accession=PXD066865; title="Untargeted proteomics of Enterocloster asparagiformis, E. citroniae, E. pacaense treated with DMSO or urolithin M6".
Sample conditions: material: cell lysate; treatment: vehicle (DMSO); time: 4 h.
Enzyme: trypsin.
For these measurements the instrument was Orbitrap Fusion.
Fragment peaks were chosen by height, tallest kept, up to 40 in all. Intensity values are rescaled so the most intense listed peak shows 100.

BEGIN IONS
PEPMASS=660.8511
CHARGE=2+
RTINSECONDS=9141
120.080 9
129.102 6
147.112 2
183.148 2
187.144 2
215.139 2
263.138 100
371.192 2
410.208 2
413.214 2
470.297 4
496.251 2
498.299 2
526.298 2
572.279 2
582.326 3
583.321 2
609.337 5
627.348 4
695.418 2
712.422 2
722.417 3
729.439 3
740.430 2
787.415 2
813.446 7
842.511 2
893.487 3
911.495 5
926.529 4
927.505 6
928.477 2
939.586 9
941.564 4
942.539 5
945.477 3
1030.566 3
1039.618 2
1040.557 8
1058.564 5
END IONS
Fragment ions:
263.138: y2 +PF
410.208: y3 +F
215.139: b2 +LT
627.348: b8
740.430: b9 +L
911.495: b12 +GGG
1058.564: b13 +F
609.337: b8-H2O
722.417: b9-H2O
893.487: b12-H2O
1040.557: b13-H2O
187.144: a2
1030.566: a13
120.080: imm(F)
Potential peptides:
1. LTGGLGGALGGGFPF - strong
PTMs: none | Chemical formula: C62H93N15O17 | Monoisotopic mass: 1319.6874 Da | Explained intensity: 65% | Backbone bonds with an ion: 5 of 14 | Source protein: Nucleoid-associated protein CLOSTASPAR_01076 (CLOSTASPAR_01076, C0CVS2) | Residues: 104-118 | Species: [Clostridium] asparagiforme | Observed mass: 1319.688 Da
Likely also present: KISNIQEILPLLEQIVK, 3+, precursor 660.07. Ions: y1 147.112, b7 813.446, b8 926.529, y8 939.586, b9 1039.618